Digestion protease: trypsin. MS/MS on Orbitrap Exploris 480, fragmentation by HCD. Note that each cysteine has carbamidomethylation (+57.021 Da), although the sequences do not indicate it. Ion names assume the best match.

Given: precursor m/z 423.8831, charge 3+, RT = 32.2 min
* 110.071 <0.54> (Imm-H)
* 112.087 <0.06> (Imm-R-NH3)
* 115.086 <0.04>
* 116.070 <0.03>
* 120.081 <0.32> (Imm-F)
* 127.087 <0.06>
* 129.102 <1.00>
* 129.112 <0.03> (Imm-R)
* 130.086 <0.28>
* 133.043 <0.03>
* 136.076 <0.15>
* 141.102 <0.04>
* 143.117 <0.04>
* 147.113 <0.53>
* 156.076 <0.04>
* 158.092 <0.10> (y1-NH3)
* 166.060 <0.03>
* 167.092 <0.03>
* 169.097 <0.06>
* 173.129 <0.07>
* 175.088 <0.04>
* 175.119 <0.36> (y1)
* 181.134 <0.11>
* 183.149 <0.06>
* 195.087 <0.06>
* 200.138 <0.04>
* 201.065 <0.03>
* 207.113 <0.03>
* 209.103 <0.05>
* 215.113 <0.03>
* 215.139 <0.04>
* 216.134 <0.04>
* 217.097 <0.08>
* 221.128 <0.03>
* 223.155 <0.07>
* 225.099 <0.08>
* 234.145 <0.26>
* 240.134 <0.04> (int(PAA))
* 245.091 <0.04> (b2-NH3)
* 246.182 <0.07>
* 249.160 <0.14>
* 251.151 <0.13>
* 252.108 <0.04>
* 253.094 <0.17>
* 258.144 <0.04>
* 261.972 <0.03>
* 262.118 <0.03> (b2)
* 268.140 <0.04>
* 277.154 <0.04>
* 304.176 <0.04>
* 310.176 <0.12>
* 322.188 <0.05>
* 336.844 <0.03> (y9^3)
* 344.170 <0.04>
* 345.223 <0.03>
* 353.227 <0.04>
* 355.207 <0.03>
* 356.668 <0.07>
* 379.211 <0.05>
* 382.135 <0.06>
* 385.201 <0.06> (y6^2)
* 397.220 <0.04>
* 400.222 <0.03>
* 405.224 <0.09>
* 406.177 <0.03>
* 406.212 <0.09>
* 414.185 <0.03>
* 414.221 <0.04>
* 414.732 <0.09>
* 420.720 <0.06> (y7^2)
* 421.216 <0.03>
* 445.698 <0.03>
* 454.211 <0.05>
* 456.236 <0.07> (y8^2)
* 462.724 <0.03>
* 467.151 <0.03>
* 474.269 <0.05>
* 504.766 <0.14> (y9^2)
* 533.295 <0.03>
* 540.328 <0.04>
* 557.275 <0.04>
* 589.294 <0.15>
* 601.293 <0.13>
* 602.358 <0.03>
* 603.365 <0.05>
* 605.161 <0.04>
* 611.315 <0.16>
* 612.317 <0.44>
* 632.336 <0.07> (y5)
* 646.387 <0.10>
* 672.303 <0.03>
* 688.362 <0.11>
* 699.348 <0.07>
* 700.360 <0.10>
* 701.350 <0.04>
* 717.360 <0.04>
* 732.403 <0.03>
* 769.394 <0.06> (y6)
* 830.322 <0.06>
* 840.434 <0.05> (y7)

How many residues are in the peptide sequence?
A total of 11 residues.

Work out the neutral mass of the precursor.
1268.627 Da, calculated as (m/z − 1.00728) × 3.

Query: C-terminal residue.
Arginine (R).

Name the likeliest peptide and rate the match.
FNPAAHEEAKR (very strong)